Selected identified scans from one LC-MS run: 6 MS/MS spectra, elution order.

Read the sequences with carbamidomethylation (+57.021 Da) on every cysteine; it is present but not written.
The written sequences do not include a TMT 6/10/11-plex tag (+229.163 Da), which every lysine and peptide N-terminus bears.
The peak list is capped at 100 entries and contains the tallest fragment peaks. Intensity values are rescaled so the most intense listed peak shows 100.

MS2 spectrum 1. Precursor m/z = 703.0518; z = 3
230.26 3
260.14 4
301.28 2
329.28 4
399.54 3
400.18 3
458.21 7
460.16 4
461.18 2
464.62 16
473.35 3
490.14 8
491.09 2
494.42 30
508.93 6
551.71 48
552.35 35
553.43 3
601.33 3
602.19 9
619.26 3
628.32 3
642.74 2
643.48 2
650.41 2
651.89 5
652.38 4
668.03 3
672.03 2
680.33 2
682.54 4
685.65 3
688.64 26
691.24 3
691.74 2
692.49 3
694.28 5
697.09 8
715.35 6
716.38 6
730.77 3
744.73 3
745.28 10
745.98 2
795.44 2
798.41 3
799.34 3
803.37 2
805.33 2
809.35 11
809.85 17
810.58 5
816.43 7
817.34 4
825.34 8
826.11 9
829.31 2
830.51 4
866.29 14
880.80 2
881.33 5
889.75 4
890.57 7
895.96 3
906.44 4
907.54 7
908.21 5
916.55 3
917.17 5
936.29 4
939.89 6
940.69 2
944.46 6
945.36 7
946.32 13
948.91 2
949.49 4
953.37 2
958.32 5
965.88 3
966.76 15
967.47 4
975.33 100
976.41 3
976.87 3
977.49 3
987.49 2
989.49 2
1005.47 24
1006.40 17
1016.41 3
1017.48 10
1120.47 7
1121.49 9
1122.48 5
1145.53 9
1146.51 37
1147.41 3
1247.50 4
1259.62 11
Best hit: VEGKDDVTGEELTTR
ID confidence: near certain, 99%
Modifications: only the fixed ones
Explained intensity: 32%
Source protein: Adenylate kinase (adk, P69442)
Residues: 142-156
Protein's organism: Escherichia coli
Order taken from the database: G3-D5, G9-E10
Explained peaks:
mz,ion
329.28,b1+
458.21,b2+
490.14,y4+
491.09,y4+ iso1
494.42,b5++ or y9-H2O++
551.71,b6++
602.19,y5-NH3+
619.26,y5+
651.89,b8++
697.09,precursor-H2O+++
745.28,b10++
805.33,y7+
809.85,b11++
825.34,y13++
866.29,b12++
906.44,y8+
916.55,b13++
966.76,b14++
1005.47,y9+
1006.40,y9+ iso1
1120.47,y10+

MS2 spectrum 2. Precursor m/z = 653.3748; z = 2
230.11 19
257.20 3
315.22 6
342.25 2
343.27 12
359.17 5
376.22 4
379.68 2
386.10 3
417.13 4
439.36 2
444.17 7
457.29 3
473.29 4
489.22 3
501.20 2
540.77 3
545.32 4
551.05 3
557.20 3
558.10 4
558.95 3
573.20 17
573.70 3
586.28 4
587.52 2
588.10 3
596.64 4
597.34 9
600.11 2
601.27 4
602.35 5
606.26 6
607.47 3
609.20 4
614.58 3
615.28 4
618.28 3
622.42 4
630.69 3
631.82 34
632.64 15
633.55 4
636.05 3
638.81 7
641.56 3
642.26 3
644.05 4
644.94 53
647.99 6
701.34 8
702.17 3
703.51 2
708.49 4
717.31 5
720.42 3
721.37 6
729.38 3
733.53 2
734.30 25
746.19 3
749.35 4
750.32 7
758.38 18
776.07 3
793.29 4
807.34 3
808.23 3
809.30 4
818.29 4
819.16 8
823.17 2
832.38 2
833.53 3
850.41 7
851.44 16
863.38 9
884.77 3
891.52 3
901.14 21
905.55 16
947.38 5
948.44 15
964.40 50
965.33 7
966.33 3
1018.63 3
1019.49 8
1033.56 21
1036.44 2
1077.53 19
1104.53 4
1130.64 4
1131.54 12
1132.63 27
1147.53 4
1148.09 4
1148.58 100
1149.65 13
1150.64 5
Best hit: EGGIYTPALR
ID confidence: very likely, 90%
Modifications: only the fixed ones
Explained intensity: 5%
Source protein: NADH-quinone oxidoreductase subunit G (nuoG, Q8XCX2)
Residues: 358-367
Protein's organism: Escherichia coli
Order taken from the database: E1-G3, P7-A8
Explained peaks:
mz,ion
342.25,y3-NH3+
473.29,b3+
586.28,b4+
720.42,y6+
749.35,b5+
832.38,b6-H2O+
833.53,y7+
850.41,b6+
1018.63,b8+
1131.54,b9+

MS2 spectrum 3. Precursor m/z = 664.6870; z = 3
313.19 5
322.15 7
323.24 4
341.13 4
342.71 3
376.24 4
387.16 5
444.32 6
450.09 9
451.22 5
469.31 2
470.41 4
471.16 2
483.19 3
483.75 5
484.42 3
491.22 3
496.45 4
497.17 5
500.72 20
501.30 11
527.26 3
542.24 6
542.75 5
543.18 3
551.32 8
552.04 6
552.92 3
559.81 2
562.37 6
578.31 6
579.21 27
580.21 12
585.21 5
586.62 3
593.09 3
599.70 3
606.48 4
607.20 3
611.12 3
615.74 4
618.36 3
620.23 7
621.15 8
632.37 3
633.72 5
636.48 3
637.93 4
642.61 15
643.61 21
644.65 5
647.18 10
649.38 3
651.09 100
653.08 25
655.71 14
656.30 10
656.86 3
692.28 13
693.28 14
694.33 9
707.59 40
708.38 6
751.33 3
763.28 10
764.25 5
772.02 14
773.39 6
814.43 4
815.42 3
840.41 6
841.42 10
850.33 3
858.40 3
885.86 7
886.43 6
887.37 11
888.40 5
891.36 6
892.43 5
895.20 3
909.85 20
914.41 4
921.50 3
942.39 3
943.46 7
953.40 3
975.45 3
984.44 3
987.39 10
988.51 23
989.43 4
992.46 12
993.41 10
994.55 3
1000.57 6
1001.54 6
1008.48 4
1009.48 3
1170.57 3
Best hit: AAGATTANITQAIEQM[Oxidation]R
ID confidence: very likely, 90%
Modifications: oxidation on M16
Explained intensity: 41%
Source protein: Chaperone protein ClpB (clpB, P63285)
Residues: 128-144
Protein's organism: Escherichia coli
Order taken from the database: A1-A7
Explained peaks:
mz,ion
322.15,y2+
450.09,y3+
500.72,b9++
579.21,y4+
580.21,y4+ iso1
651.09,b12++
692.28,y5+
707.59,b13++
763.28,y6+
764.25,y6+ iso1
772.02,b14++
773.39,b7+
887.37,b8+
888.40,b8+ iso1
891.36,y7+
909.85,b16++
992.46,y8+
1000.57,b9+

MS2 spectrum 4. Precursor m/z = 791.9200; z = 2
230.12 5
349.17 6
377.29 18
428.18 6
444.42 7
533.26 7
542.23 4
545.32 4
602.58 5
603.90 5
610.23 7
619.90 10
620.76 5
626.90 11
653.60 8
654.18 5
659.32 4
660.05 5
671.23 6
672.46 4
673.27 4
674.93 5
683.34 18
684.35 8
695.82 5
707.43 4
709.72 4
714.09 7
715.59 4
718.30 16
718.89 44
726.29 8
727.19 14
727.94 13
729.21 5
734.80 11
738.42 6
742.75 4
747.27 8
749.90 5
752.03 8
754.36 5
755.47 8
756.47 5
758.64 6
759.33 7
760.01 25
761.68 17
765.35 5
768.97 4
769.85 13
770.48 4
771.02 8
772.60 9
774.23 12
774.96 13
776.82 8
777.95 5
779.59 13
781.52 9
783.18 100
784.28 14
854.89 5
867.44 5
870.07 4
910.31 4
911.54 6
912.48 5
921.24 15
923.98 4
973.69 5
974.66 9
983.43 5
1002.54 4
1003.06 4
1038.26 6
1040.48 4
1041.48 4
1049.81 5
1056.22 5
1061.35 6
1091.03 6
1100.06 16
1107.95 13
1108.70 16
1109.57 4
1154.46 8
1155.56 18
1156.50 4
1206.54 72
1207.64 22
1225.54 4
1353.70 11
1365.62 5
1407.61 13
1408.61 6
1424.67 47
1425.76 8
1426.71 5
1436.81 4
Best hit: FPAQEQMTFVR
ID confidence: near certain, 99%
Modifications: only the fixed ones
Explained intensity: 24%
Source protein: DNA ligase (ligA, Q8XBL5)
Residues: 315-325
Protein's organism: Escherichia coli
Order taken from the database: P2-A3, Q6-R11
Explained peaks:
mz,ion
349.17,a1+
377.29,b1+
545.32,b3+
673.27,b4+
781.52,y6+
783.18,precursor-H2O++
910.31,y7+
1206.54,y10+
1207.64,y10+ iso1

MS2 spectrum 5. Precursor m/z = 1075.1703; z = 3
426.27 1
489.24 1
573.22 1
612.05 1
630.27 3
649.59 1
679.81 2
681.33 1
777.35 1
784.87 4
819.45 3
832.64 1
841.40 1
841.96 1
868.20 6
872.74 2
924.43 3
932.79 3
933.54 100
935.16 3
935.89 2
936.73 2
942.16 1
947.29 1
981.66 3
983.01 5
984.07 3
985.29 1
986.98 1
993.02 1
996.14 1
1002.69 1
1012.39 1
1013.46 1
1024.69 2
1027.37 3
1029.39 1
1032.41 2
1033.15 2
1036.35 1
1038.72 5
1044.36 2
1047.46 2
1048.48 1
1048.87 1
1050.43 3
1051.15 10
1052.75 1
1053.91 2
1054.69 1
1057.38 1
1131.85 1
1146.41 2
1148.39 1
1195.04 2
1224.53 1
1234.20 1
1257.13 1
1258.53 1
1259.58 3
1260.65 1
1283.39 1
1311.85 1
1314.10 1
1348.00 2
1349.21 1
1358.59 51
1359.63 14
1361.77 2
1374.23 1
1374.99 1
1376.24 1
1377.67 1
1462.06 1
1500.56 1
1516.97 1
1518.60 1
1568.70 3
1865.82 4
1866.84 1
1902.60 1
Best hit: DGAEDAQDDLVPSIQDDGCESGACKI
ID confidence: very likely, 90%
Modifications: only the fixed ones
Explained intensity: 63%
Source protein: Ribonucleoside-diphosphate reductase 1 subunit alpha (nrdA, P00452)
Residues: 736-761
Protein's organism: Escherichia coli
Order taken from the database: D1-D9, P12-I14, Q15-I26
Explained peaks:
mz,ion
630.27,b10++
784.87,y12++
819.45,b14-H2O++
924.43,y15-H2O++
933.54,y15++
983.01,y16++
1146.41,b9+
1259.58,b10+
1260.65,b10+ iso1
1358.59,b11+
1359.63,b11+ iso1
1568.70,y12+
1865.82,y15+
1866.84,y15+ iso1

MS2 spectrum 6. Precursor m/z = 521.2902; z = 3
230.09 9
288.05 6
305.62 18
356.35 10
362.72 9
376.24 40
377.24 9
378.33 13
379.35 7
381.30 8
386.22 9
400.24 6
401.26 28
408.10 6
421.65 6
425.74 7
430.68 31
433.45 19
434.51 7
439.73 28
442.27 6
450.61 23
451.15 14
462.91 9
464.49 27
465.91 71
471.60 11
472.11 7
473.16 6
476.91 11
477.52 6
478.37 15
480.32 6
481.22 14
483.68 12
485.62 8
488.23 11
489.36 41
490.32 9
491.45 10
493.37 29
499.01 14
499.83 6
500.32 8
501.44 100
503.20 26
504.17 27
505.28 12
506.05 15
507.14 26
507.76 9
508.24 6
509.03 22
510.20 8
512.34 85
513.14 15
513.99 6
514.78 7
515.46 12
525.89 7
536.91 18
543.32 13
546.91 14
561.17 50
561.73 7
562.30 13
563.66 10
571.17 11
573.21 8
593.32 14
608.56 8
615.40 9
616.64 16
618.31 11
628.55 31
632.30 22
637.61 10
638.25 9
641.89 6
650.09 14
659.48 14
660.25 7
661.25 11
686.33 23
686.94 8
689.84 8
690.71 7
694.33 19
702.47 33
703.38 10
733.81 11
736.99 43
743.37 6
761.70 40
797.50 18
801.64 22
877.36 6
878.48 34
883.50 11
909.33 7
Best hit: VLEMVEAGSELR
ID confidence: very likely, 90%
Modifications: only the fixed ones
Explained intensity: 25%
Source protein: 2-amino-3-ketobutyrate coenzyme A ligase (kbl, P0AB78)
Residues: 288-299
Protein's organism: Escherichia coli
Order taken from the database: V1-L2, E3-M4, S9-L11
Explained peaks:
mz,ion
381.30,y7++
400.24,y3-NH3+
430.68,y8++
442.27,b2+
465.91,b6++
501.44,b7++
504.17,y4+
515.46,precursor-H2O+++
543.32,a3+ or y5-H2O+
561.17,y5+ or y10++
632.30,y6+
694.33,b11++
702.47,b4+
703.38,b4+ iso1

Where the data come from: Sampled organism(s): Escherichia coli. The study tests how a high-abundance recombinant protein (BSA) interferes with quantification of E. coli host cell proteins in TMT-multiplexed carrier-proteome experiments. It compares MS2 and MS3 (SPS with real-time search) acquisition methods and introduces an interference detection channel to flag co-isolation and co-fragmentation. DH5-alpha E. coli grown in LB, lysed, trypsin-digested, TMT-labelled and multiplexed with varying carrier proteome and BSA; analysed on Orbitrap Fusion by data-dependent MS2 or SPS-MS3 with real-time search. Recorded for this sample: strain: DH5-alpha; material: cell lysate digest; medium: LB broth. The peptides come from proteins digested with trypsin. Mass spectrometer Orbitrap Fusion, fragmentation CID. Expect fragment mass errors of up to 0.5 m/z.